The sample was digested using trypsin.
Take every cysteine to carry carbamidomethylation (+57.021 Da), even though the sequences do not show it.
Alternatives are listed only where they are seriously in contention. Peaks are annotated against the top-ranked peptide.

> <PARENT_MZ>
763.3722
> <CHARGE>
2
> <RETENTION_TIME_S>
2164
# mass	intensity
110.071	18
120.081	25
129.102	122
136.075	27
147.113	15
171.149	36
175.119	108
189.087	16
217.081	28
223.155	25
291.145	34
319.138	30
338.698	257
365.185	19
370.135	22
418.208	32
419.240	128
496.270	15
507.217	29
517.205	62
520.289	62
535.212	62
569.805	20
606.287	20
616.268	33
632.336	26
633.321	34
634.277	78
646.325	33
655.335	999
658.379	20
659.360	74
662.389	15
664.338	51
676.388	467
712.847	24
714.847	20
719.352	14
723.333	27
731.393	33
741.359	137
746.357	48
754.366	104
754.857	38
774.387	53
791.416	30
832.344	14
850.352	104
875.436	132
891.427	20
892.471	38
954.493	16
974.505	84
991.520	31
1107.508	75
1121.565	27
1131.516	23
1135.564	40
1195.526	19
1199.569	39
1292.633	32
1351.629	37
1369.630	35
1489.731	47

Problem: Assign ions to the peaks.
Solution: {"y1 +R": 175.119, "y3 +PF": 419.240, "y5 +TR": 676.388, "y6 +D": 791.416, "y7 +T": 892.471, "y8 +V": 991.520, "y8^2": 496.270, "y9^2 +F": 569.805, "y12^2 +GGG": 655.335, "y13^2 +D": 712.847, "b2 +TD": 217.081, "b6": 535.212, "b7 +V": 634.277, "b9 +TD": 850.352, "b11 +TR": 1107.508, "b13 +PF": 1351.629, "y5-18": 658.379, "y5-17": 659.360, "y6-17": 774.387, "y7-17": 875.436, "y8-17": 974.505, "y9-17": 1121.565, "y12-17": 1292.633, "y12-18^2": 646.325, "b5-18": 370.135, "b6-18": 517.205, "b7-18": 616.268, "b9-18": 832.344, "a2": 189.087, "a6": 507.217, "a7": 606.287, "prec-18^2": 754.366, "prec-17^2": 754.857, "internal-GGGF": 319.138, "imm F": 120.081}

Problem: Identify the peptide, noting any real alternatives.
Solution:
- TDGGGFVTDTRPFR (99%)

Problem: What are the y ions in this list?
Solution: y1, y3, y5, y6, y7, y8, y9, y12 and y13.

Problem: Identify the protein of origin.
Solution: Glutamate-rich WD repeat-containing protein 1 (SMACR_07858, A0A8S8ZCW4), residues 289 to 302.

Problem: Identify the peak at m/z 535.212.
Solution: m/z 535.212 is b6: the first 6 residues (TDGGGF), charge 1+.